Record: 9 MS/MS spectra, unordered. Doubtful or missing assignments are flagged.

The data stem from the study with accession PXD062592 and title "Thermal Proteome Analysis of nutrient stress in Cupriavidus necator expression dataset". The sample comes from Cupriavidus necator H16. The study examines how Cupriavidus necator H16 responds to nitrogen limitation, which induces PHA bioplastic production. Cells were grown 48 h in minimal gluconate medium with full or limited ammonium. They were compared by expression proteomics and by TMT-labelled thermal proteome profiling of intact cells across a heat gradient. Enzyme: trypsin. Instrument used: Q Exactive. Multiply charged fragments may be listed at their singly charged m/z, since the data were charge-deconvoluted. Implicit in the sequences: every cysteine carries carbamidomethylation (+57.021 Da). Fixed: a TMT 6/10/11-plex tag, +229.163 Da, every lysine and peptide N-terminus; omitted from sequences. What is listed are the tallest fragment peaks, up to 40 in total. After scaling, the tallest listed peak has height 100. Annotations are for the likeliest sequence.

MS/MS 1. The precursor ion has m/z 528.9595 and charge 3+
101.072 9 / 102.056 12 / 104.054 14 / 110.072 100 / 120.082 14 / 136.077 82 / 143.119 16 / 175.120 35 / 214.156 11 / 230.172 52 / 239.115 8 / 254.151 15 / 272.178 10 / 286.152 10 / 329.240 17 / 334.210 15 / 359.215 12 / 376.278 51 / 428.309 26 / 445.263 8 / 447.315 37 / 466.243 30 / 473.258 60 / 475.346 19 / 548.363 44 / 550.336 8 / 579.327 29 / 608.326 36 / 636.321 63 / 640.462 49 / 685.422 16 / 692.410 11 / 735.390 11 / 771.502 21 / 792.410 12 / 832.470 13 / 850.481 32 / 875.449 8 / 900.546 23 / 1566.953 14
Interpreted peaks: y1 +R at 175.120 | y3 +YQ at 466.243 | y4 +I at 579.327 | y5 +L at 692.410 | y7 +GT at 850.481 | b1 +E at 359.215 | b2 +N at 473.258 | b3 +Y at 636.321 | b4 +V at 735.390 | b5 +G at 792.410 | y2-NH3 at 286.152 | y7-H2O at 832.470 | b6-H2O at 875.449 | a2 at 445.263 | a3 at 608.326 | imm Q at 101.072 | imm E at 102.056 | imm Y at 136.077 | intact tag at 230.172
Suggested sequence: ENYVGTLIYQR (high, 99%)
Precursor mass error: +3.5 ppm; Backbone bonds with an ion: 9 of 10; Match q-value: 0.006; Neutral mass: 1583.857 Da

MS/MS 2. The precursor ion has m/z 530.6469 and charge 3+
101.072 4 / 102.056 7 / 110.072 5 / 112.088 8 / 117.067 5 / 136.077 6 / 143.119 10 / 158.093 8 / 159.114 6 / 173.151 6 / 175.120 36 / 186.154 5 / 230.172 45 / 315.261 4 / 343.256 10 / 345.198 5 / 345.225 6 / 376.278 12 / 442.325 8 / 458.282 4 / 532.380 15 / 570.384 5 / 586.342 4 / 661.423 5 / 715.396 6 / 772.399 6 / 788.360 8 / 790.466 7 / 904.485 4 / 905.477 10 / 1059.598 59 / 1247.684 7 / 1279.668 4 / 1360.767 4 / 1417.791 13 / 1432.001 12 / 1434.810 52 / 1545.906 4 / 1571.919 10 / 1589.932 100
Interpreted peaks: y1 +R at 175.120 | y2 +K at 532.380 | y3 +E at 661.423 | y4 +E at 790.466 | y8 at 1247.684 | b1 +L at 343.256 | b2 +V at 442.325 | b3 +Q at 570.384 | y1-NH3 at 158.093 | a1 at 315.261 | precursor at 1589.932 | imm Q at 101.072 | imm E at 102.056 | imm R-NH3 at 112.088 | intact tag at 230.172
Suggested sequence: LVQTEEEKR (fairly high, 95%)
Precursor mass error: -0.1 ppm; Backbone bonds with an ion: 7 of 8; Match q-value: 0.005; Neutral mass: 1588.919 Da

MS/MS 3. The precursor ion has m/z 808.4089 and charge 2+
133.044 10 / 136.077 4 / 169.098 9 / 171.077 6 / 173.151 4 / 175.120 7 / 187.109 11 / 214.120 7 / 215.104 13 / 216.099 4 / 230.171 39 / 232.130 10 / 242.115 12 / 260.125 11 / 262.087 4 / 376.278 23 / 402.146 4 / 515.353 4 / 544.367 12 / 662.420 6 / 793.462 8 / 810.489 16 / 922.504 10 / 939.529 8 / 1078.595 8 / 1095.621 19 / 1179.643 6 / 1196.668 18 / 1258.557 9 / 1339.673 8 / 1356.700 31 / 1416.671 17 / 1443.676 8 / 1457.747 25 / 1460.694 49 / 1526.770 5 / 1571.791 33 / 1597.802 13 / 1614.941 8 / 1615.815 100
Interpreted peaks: no ion series assigned
Suggested sequence: none found
Neutral mass: 1614.803 Da

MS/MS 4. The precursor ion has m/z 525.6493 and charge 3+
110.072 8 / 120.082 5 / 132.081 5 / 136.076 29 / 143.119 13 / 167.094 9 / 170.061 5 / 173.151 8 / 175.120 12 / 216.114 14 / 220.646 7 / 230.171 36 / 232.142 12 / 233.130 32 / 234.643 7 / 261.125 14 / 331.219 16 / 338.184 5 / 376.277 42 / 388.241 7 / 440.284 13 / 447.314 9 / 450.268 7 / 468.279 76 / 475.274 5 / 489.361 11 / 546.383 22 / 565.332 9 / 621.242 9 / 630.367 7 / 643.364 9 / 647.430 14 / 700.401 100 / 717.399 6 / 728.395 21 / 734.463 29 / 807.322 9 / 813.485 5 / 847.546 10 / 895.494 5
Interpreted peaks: y1 +K at 376.277 | y2 +L at 489.361 | y3 +G at 546.383 | y4 +T at 647.430 | y5 +S at 734.463 | y6 +I at 847.546 | b1 +T at 331.219 | b2 +H at 468.279 | b2^2 at 234.643 | b3 +P at 565.332 | b4 +Y at 728.395 | b2-H2O at 450.268 | a2 at 440.284 | a4 at 700.401 | PY-CO internal at 233.130 | PY internal at 261.125 | imm H at 110.072 | imm Y at 136.076 | intact tag at 230.171
Suggested sequence: THPYISTGLK (high, 99%)
Precursor mass error: +1.7 ppm; Backbone bonds with an ion: 9 of 9; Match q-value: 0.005; Neutral mass: 1573.926 Da

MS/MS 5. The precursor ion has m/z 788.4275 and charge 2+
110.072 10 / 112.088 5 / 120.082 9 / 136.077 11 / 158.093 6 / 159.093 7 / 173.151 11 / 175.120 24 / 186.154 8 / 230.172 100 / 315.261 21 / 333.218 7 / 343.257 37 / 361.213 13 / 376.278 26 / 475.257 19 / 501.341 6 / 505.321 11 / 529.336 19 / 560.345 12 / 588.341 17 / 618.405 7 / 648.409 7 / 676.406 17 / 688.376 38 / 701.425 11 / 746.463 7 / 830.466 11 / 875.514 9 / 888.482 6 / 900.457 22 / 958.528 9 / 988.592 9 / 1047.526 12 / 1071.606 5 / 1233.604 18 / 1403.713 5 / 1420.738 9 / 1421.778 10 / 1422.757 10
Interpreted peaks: y1 +R at 175.120 | y7 at 688.376 | y9 +PD at 900.457 | y10 +F at 1047.526 | y11 +W at 1233.604 | b1 +L at 343.257 | b2 +W at 529.336 | b3 +F at 676.406 | b5 +PD at 888.482 | y1-NH3 at 158.093 | a1 at 315.261 | a2 at 501.341 | a3 at 648.409 | imm R-NH3 at 112.088 | imm F at 120.082 | imm W at 159.093 | intact tag at 230.172
Suggested sequence: LWFPDGNASLAR (fairly high, 85%); or other (very low, 15%)
Precursor mass error: -0.2 ppm; Backbone bonds with an ion: 5 of 11; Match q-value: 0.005; Neutral mass: 1574.840 Da

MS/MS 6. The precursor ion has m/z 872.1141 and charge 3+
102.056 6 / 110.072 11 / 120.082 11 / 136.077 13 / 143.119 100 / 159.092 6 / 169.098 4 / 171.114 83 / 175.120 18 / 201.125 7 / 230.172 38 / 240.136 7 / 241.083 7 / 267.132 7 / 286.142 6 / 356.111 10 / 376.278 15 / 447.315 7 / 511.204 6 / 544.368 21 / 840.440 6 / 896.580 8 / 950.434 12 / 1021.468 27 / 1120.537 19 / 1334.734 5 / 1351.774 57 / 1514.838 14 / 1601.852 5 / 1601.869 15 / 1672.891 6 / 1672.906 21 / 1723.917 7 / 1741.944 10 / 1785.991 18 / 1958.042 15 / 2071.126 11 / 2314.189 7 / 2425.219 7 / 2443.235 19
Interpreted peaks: no ion series assigned
Suggested sequence: not identified
Neutral mass: 2613.320 Da

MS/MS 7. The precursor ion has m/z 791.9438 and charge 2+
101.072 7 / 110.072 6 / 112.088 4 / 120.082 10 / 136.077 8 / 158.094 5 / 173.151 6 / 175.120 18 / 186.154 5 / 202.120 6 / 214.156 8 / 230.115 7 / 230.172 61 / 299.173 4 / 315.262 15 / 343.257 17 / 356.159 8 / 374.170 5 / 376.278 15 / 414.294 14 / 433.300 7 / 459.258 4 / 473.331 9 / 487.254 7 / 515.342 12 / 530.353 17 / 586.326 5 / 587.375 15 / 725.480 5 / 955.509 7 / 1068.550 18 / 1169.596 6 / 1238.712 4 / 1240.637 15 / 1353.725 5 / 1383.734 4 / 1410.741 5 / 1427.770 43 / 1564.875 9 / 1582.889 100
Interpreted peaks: y1 +R at 175.120 | y9 at 1068.550 | y10 +T at 1169.596 | y11 +A at 1240.637 | b1 +I at 343.257 | b2 +A at 414.294 | b3 +T at 515.342 | b5 +PL at 725.480 | y1-NH3 at 158.094 | a1 at 315.262 | precursor at 1582.889 | imm Q at 101.072 | imm R-NH3 at 112.088 | imm F at 120.082 | imm Y at 136.077 | intact tag at 230.172
Suggested sequence: IATPLFSYTGQR (fairly high, 85%); or other (very low, 15%)
Precursor mass error: +0.8 ppm; Backbone bonds with an ion: 5 of 11; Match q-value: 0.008; Neutral mass: 1581.873 Da

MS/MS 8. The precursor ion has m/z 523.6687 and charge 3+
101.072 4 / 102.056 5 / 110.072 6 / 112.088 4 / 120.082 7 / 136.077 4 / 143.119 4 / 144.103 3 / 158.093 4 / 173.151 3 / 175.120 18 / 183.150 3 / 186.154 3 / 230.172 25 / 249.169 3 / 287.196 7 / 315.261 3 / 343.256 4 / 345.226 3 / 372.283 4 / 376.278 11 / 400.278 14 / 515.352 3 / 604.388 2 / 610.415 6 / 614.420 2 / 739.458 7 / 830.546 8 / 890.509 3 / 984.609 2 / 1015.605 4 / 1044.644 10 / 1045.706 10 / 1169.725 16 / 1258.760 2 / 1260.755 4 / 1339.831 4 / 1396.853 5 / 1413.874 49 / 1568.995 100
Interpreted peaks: y1 +R at 175.120 | y5 at 830.546 | y8 +PLE at 1169.725 | b1 +G at 287.196 | b2 +L at 400.278 | b4 +PL at 610.415 | b5 +E at 739.458 | y1-NH3 at 158.093 | y2-NH3 at 515.352 | y3-NH3 at 614.420 | a2 at 372.283 | precursor at 1568.995 | imm Q at 101.072 | imm E at 102.056 | imm R-NH3 at 112.088 | intact tag at 230.172
Suggested sequence: GLPLEQAVKR (fairly high, 90%)
Precursor mass error: +1.7 ppm; Backbone bonds with an ion: 5 of 9; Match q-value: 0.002; Neutral mass: 1567.984 Da

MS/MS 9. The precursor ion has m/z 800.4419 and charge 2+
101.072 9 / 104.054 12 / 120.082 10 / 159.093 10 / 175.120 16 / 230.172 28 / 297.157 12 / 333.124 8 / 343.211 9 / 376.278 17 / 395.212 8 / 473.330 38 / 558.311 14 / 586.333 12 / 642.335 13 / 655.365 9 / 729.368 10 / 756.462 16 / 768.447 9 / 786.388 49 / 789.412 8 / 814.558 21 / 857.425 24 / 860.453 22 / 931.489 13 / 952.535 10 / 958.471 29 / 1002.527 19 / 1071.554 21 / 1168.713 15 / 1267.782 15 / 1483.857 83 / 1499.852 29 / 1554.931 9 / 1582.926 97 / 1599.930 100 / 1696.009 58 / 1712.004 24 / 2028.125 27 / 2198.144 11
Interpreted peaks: no ion series assigned
Suggested sequence: unassigned
Neutral mass: 1598.869 Da